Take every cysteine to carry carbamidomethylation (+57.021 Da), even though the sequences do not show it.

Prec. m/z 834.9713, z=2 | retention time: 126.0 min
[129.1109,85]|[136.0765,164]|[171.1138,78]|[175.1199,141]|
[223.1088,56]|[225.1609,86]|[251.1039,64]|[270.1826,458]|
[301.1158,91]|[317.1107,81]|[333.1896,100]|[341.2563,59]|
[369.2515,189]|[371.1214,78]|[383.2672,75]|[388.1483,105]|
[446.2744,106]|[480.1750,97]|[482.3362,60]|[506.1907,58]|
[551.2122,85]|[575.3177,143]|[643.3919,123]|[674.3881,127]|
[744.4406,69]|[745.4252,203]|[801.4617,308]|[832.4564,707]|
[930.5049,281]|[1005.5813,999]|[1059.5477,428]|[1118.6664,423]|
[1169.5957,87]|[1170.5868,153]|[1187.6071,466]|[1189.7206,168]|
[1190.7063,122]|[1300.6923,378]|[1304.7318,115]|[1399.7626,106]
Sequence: GLVVLQEEGTGAQLVR [99%]
Modifications: none; Calculated mass: 1667.9206 Da; Precursor error: +4.4 ppm; Share of listed intensity explained: 44%; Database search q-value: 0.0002; From protein: Elongation factor G (fusA1, Q2KBB2); Position in protein: 390-405
Assignments: 171.1138 is b2 | 175.1199 is y1 | 270.1826 is b3 | 341.2563 is a4 | 369.2515 is b4 | 482.3362 is b5 | 643.3919 is y6 | 744.4406 is y7 | 801.4617 is y8 | 930.5049 is y9 | 1059.5477 is y10 | 1169.5957 is y11-H2O | 1170.5868 is y11-NH3 | 1187.6071 is y11 | 1300.6923 is y12 | 1399.7626 is y13

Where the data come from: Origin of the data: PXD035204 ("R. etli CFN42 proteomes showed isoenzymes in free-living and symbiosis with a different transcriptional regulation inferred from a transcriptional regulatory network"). The sample was prepared from Rhizobium etli CFN 42. Sample details: strain: CFN42; material: bacteroids from root nodules; setting: symbiosis with Phaseolus vulgaris; time: 18 days post-inoculation. The peptides result from digestion with trypsin. Measured on LTQ (HCD).